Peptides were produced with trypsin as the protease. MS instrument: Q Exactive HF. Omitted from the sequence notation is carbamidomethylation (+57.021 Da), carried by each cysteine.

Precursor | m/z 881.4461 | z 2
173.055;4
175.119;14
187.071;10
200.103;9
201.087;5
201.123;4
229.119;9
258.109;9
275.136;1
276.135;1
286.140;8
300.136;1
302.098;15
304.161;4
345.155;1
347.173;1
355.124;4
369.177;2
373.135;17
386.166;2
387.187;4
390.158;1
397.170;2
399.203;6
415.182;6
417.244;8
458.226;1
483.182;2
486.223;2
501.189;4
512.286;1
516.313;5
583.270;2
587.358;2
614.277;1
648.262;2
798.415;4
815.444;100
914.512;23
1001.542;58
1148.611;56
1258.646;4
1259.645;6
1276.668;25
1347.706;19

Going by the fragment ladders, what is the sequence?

The neutral mass of the precursor (m/z 881.4461, 2+) is 1760.878 Da.

The y ladder begins at 19.018 (water plus a proton) and is read from the C-terminus:
y1 175.119: +156.101 = R
y2 304.161: +129.042 = E
y3 417.244: +113.083 = L/I
y4 516.313: +99.069 = V
y 815.444: +299.131 = a stretch that the mass alone does not identify
y 914.512: +99.068 = V
y 1001.542: +87.030 = S
y 1148.611: +147.069 = F
y 1276.668: +128.057 = Q
y 1347.706: +71.038 = A
The last y ion falls 414.18 short of MH+, which corresponds to a stretch that the mass alone does not identify

b ions in order from the N-terminus, measured from a proton (1.007):
b2 229.119: +228.112 = a gap consistent with D + L/I, or E + V, or M + P
b3 286.140: +57.021 = G
b4 415.182: +129.042 = E
b5 486.223: +71.041 = A
b6 614.277: +128.054 = Q

These singly charged ions give only part of the sequence: (228.112 Da)GEAQFSV(299.131 Da)VLER. Any L could be I.

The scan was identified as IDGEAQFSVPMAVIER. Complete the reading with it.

228.112 Da is ID, whose residues add up to 228.111.
299.131 Da is PMA, whose residues add up to 299.130.
Its calculated mass is 1760.877 Da, and the precursor gives 1760.878.

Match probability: 99%
Peak labels: int. DG at 173.055, y1 at 175.119, int. GE at 187.071, int. AQ at 200.103, int. EA at 201.087, a2 at 201.123, b2 at 229.119, int. GEA at 258.109, int. QF at 276.135, b3 at 286.140, int. PMA at 300.136, int. DGE at 302.098, y2 at 304.161, int. AQF at 347.173, int. DGEA at 373.135, int. GEAQ at 386.166, a4 at 387.187, b4-H2O at 397.170, int. VPMA at 399.203, b4 at 415.182, y3 at 417.244, a5 at 458.226, b5 at 486.223, int. PMAVI at 512.286, y4 at 516.313, b6 at 614.277, y7-NH3 at 798.415, y7 at 815.444, y8 at 914.512, y9 at 1001.542, y10 at 1148.611, y11-NH3 at 1259.645, y11 at 1276.668, y12 at 1347.706